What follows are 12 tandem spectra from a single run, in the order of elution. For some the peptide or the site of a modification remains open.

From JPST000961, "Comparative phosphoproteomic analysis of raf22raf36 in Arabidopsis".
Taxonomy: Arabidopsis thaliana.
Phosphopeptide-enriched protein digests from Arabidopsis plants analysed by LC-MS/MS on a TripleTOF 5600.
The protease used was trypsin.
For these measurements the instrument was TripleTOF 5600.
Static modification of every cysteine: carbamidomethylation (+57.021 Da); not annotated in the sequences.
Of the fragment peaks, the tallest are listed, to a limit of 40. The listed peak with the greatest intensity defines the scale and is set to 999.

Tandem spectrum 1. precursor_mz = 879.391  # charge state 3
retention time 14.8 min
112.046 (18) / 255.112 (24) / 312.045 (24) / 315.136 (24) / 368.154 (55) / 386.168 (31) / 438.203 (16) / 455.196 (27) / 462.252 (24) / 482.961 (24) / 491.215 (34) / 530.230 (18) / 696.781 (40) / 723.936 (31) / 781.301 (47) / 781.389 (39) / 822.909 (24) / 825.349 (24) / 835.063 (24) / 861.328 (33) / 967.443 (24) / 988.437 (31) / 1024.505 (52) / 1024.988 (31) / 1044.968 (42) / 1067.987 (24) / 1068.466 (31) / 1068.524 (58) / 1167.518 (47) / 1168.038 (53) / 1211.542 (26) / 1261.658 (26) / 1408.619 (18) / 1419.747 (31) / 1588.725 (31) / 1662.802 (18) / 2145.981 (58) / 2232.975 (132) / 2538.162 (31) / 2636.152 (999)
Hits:
1. SGASTSGGGDVGDASAYQSRPS[Phospho]VSVEK (prob. 45%)
2. SGASTSGGGDVGDASAYQS[Phospho]RPSVSVEK (prob. 35%)
3. SGASTSGGGDVGDASAYQSRPSVS[Phospho]VEK (prob. 5%)
Assignments (best match): 462.252: y4; 1068.524: y9; 1588.725: y14; 1044.968: y20^2; 2145.981: y21; 2232.975: y22; 1167.518: y23^2; 491.215: b6; 1261.658: y11-98; 1419.747: y13-98; 1662.802: y16-98; 1024.505: y21-98^2; 1067.987: y22-98^2; 386.168: b5-18; 530.230: b7-18; 2636.152: p

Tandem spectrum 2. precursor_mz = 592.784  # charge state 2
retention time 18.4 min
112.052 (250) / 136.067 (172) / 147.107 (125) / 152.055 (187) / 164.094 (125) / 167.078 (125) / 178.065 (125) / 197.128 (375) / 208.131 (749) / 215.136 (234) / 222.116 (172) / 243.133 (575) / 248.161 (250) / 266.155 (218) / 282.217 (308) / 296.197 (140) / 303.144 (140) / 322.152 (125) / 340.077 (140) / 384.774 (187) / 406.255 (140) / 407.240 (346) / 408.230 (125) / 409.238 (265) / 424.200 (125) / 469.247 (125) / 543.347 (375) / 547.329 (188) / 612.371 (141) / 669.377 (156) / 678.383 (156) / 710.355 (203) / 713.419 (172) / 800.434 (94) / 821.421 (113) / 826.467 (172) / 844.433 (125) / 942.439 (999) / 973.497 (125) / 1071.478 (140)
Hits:
1. IEMTS[Phospho]PVVTK (prob. 98%)
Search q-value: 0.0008
Assignments: 248.161: y2; 543.347: y5; 710.355: y6; 942.439: y8; 1071.478: y9; 243.133: b2; 612.371: y6-98; 713.419: y7-98; 973.497: y9-98; 215.136: a2; 296.197: internal PVV

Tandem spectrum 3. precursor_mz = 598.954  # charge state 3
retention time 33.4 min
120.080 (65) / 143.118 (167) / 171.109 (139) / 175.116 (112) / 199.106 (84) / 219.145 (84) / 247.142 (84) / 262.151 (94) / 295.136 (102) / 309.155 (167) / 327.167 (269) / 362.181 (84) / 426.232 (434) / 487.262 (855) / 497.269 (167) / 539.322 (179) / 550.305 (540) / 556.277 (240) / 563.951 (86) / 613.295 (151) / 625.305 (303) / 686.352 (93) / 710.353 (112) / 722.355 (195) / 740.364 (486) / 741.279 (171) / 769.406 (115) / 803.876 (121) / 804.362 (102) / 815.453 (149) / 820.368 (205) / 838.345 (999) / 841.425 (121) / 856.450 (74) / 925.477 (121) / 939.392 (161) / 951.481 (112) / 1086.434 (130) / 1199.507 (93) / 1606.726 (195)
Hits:
1. VAPTQVLM[Oxidation]TPSS[Phospho]PQSR (prob. 95%)
Assignments: 175.116: y1; 262.151: y2; 487.262: y4; 741.279: y6; 838.345: y7; 939.392: y8; 1086.434: y9; 1199.507: y10; 497.269: b5; 856.450: b8; 556.277: y5-98; 740.364: y7-98; 841.425: y8-98; 1606.726: y14-18; 803.876: y14-18^2; 804.362: y14-17^2; 143.118: a2; 199.106: internal PT; 309.155: internal PTQ-18; 327.167: internal PTQ; 426.232: internal PTQV; 686.352: internal PTQVLM[Oxidation]

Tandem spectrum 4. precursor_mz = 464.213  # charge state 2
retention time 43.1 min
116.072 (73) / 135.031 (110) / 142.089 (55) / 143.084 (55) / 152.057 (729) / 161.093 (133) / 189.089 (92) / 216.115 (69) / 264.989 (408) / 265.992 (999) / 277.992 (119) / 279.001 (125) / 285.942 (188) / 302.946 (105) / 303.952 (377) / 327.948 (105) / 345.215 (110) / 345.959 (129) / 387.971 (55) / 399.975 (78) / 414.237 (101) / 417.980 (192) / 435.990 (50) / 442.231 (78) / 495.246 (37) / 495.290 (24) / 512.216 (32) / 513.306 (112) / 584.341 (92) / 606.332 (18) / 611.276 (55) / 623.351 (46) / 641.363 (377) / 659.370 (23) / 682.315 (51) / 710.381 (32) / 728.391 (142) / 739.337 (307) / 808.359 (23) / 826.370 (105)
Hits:
1. TSGAVS[Phospho]PTK (prob. 98%)
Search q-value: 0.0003
Assignments: 345.215: y3; 512.216: y4; 611.276: y5; 682.315: y6; 739.337: y7; 826.370: y8; 189.089: b2; 414.237: y4-98; 513.306: y5-98; 584.341: y6-98; 641.363: y7-98; 728.391: y8-98; 808.359: y8-18; 161.093: a2

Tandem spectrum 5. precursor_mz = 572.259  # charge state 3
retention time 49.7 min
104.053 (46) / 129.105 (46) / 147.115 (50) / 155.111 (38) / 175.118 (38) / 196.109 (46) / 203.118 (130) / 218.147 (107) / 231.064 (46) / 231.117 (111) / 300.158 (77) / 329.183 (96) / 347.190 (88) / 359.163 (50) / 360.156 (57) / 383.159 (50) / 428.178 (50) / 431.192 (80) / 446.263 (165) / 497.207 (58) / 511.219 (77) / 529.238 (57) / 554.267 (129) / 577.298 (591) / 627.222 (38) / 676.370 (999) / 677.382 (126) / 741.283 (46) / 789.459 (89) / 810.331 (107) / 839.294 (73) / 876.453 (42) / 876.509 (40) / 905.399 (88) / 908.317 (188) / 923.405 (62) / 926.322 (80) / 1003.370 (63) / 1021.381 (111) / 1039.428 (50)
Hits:
1. DDKTS[Phospho]PDSIVMVEAK (prob. 85%)
2. DDKT[Phospho]SPDSIVMVEAK (prob. 15%)
Assignments (best match): 147.115: y1; 218.147: y2; 347.190: y3; 446.263: y4; 577.298: y5; 676.370: y6; 789.459: y7; 876.509: y8; 231.064: b2; 359.163: b3; 839.294: b7; 926.322: b8; 329.183: y3-18; 529.238: b5-98; 908.317: b8-18; 1021.381: b9-18; 231.117: internal VM; 300.158: internal VEA; 104.053: immonium M

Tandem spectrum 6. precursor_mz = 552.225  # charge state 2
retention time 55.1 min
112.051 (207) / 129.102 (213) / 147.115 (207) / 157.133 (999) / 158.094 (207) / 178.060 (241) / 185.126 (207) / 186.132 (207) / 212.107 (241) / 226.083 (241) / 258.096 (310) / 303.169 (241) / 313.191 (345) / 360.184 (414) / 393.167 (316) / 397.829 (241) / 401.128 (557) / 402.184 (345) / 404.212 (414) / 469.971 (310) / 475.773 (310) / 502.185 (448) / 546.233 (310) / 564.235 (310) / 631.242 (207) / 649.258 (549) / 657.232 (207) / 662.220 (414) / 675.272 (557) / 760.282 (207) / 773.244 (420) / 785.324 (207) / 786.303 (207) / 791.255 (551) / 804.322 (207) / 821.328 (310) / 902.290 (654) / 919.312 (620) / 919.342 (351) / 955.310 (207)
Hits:
1. ALQECTSS[Phospho]K (prob. 80%)
2. ALQECTS[Phospho]SK (prob. 20%)
Assignments (best match): 502.185: y4; 662.220: y5; 791.255: y6; 919.312: y7; 185.126: b2; 129.102: y1-18; 404.212: y4-98; 564.235: y5-98; 773.244: y6-18; 902.290: y7-17; 157.133: a2

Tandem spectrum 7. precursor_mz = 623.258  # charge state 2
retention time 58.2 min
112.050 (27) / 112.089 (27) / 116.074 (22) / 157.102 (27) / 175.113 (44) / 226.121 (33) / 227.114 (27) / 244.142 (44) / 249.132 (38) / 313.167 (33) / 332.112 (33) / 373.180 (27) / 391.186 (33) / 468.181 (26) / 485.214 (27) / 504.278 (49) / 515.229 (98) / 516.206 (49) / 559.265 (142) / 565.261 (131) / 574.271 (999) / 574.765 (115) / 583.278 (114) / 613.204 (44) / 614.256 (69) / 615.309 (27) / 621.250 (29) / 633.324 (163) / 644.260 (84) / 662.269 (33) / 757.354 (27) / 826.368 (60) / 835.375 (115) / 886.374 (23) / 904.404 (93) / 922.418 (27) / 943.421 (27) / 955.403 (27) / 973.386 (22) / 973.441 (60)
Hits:
1. RSS[Phospho]SDEISER (prob. 90%)
2. RS[Phospho]SSDEISER (prob. 5%)
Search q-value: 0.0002
Assignments (best match): 391.186: y3; 504.278: y4; 633.324: y5; 835.375: y7; 244.142: b2; 613.204: b5; 373.180: y3-18; 615.309: y5-18; 904.404: y8-98; 227.114: b2-17; 313.167: b3-98; 515.229: b5-98; 644.260: b6-98; 757.354: b7-98; 973.441: b9-98; 574.271: p-98^2; 614.256: p-18^2; 332.112: internal SDE

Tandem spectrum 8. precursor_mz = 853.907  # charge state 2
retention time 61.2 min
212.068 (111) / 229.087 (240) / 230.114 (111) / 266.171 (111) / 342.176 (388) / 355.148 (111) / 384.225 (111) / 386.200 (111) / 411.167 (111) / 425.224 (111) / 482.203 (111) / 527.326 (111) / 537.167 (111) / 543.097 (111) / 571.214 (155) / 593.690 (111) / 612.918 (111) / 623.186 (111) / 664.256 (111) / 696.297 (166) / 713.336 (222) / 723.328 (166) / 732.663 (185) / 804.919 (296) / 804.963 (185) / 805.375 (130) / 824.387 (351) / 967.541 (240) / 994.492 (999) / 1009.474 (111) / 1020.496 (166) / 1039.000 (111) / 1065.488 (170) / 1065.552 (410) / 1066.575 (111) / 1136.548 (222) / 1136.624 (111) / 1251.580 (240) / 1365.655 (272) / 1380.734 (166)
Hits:
1. NNLNDAAGLTQIAS[Phospho]PK (prob. 99%)
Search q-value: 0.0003
Assignments: 411.167: y3; 482.203: y4; 824.387: y7; 994.492: y9; 1065.552: y10; 1251.580: y12; 1365.655: y13; 342.176: b3; 384.225: y4-98; 967.541: y10-98; 1380.734: y14-98; 212.068: b2-17; 696.297: b7-17; 804.919: p-98^2; 230.114: internal TQ

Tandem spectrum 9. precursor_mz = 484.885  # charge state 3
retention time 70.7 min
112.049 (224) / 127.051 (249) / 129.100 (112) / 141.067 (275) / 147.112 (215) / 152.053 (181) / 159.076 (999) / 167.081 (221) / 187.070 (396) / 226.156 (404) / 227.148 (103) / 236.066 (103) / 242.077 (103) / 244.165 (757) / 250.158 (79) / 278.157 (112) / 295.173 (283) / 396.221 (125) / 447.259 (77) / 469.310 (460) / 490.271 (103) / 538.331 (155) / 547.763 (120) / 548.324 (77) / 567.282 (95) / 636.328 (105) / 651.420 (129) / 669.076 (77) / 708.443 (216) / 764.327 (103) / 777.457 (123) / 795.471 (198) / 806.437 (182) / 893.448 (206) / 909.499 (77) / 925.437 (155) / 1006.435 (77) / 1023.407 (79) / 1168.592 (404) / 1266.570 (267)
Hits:
1. DAGDSNSGLS[Phospho]PKPK (prob. 99%)
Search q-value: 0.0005
Assignments: 147.112: y1; 244.165: y2; 469.310: y4; 893.448: y8; 547.763: y10^2; 1266.570: y12; 187.070: b2; 129.100: y1-18; 226.156: y2-18; 538.331: y5-98; 651.420: y6-98; 708.443: y7-98; 795.471: y8-98; 909.499: y9-98; 1168.592: y12-98; 159.076: a2

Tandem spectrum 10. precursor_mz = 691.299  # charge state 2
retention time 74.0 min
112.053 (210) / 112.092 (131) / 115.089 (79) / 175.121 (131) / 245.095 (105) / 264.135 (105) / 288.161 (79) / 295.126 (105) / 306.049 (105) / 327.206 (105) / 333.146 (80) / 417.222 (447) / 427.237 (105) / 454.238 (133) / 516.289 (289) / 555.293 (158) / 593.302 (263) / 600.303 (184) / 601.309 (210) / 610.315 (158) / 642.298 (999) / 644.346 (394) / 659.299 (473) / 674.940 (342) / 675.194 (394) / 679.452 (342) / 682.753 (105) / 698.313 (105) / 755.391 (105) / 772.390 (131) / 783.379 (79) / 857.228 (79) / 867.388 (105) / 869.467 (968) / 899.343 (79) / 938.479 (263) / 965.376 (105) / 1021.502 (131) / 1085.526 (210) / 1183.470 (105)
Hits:
1. TPM[Oxidation]S[Phospho]PQQVNQR (prob. 98%)
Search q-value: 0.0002
Assignments: 175.121: y1; 417.222: y3; 516.289: y4; 644.346: y5; 869.467: y7; 1183.470: y9; 965.376: b8; 755.391: y6-17; 938.479: y8-98; 1085.526: y9-98; 867.388: b8-98; 659.299: p-64^2

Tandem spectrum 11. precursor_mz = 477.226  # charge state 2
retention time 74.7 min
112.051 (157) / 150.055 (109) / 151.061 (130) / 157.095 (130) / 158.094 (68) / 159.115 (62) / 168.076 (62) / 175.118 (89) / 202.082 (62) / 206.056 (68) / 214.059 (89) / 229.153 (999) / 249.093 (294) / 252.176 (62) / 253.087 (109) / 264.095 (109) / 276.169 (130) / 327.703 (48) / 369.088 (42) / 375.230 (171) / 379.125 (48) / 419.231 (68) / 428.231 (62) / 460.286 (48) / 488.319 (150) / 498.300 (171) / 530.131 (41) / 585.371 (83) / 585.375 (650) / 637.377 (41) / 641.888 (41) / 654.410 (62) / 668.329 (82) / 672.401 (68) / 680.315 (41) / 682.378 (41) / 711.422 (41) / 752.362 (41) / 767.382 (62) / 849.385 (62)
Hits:
1. NSS[Phospho]PIVTR (prob. 95%)
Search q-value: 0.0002
Assignments: 175.118: y1; 276.169: y2; 375.230: y3; 488.319: y4; 585.371: y5; 752.362: y6; 202.082: b2; 158.094: y1-17; 327.703: y6-98^2; 428.231: p-98^2

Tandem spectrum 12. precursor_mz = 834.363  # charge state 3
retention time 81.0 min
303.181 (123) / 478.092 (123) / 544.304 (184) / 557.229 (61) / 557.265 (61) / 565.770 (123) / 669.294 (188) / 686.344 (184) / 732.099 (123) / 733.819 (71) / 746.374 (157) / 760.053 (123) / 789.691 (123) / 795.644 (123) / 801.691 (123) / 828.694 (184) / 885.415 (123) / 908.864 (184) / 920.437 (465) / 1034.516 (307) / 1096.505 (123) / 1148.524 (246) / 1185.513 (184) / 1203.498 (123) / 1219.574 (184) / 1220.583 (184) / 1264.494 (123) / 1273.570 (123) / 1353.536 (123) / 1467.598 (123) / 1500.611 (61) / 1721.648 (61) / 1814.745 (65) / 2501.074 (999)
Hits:
1. AGT[Phospho]ENGRPSSSSAANNSSSDQIQR (prob. 30%)
2. AGTENGRPSSS[Phospho]SAANNSSSDQIQR (prob. 15%)
3. AGTENGRPSS[Phospho]SSAANNSSSDQIQR (prob. 15%)
4. AGTENGRPS[Phospho]SSSAANNSSSDQIQR (prob. 15%)
Assignments (best match): 303.181: y2; 746.374: y6; 920.437: y8; 1148.524: y10; 1219.574: y11; 1096.505: y21^2; 1353.536: b14; 1467.598: b15; 565.770: y10-18^2; 1273.570: y12-17; 1264.494: b13-18; 801.691: p-98^3; 828.694: p-17^3; 2501.074: p; 1220.583: y11 iso1